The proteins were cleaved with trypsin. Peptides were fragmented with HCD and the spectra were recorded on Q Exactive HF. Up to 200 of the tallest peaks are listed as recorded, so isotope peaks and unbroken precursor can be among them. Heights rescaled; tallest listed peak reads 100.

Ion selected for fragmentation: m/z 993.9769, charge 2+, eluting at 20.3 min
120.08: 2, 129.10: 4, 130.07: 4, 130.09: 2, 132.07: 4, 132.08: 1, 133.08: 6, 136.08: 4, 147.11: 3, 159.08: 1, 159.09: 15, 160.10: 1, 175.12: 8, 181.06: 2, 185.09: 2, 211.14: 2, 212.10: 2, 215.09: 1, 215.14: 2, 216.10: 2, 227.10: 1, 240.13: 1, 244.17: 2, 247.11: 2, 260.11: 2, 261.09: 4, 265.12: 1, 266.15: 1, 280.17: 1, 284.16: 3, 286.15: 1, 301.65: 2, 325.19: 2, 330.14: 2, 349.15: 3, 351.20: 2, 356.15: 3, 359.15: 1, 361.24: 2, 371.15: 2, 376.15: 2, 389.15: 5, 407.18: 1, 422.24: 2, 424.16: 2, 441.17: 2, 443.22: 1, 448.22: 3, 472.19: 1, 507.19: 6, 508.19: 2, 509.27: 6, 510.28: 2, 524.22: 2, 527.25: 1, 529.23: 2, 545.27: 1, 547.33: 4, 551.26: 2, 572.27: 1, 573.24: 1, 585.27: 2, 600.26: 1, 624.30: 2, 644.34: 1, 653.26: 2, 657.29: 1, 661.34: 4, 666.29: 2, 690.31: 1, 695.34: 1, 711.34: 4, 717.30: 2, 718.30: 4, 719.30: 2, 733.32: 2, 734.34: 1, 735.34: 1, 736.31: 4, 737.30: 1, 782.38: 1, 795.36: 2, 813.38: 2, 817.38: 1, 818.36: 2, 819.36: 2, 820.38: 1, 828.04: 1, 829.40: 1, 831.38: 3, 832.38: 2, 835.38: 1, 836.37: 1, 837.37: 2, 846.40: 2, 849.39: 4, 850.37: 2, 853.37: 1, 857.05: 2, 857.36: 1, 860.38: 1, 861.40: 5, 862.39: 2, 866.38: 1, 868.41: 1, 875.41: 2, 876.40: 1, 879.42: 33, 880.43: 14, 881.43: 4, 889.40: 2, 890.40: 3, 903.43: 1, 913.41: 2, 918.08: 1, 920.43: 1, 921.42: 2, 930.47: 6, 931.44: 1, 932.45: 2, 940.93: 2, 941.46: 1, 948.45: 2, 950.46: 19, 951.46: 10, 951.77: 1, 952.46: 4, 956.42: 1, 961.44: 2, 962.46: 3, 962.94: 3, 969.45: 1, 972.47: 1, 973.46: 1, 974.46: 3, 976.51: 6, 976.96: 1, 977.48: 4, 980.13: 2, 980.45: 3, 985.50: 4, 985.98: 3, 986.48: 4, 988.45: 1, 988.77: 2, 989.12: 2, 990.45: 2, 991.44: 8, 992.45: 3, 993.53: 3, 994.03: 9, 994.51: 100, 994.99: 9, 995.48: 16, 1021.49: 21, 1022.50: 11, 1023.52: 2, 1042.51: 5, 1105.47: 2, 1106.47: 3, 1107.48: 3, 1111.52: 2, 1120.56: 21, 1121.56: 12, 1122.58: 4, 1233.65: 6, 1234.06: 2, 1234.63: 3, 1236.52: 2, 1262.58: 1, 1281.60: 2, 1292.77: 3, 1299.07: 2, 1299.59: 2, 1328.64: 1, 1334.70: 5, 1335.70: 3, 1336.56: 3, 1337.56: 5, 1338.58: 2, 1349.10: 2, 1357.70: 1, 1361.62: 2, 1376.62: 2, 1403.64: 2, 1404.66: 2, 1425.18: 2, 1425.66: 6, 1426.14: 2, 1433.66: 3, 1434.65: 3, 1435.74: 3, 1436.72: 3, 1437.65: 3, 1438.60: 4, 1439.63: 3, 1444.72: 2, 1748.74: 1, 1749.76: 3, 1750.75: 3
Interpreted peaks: 147.11 (y1), 351.20 (y3), 422.24 (y4), 509.27 (y5), 624.30 (y6), 711.34 (y7), 782.38 (y8), 879.42 (y9), 950.46 (y10), 1021.49 (y11), 1120.56 (y12), 1233.65 (y13), 1334.70 (y14), 1435.74 (y15), 260.11 (b3), 389.15 (b4), 653.26 (b6), 129.10 (y1-H2O), 130.09 (y1-NH3), 861.40 (y9-H2O), 862.39 (y9-NH3), 932.45 (y10-H2O), 849.39 (b8-H2O), 948.45 (b9-H2O), 216.10 (SAG internal), 240.13 (AAP internal), 371.15 (PASD internal), 424.16 (MEY internal), 529.23 (PASDSA internal), 120.08 (Imm-F), 136.08 (Imm-Y), 510.28 (y5 isotope), 880.43 (y9 isotope), 881.43 (y9 2nd isotope), 951.46 (y10 isotope), 952.46 (y10 2nd isotope), 1022.50 (y11 isotope), 1121.56 (y12 isotope), 1335.70 (y14 isotope)
Proposed peptide: GAMEYTTIVAAPASDSAGFK (firm)
PTMs: none | Bonds covered: 16 of 19 | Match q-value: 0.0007 | Measured neutral mass: 1985.939 Da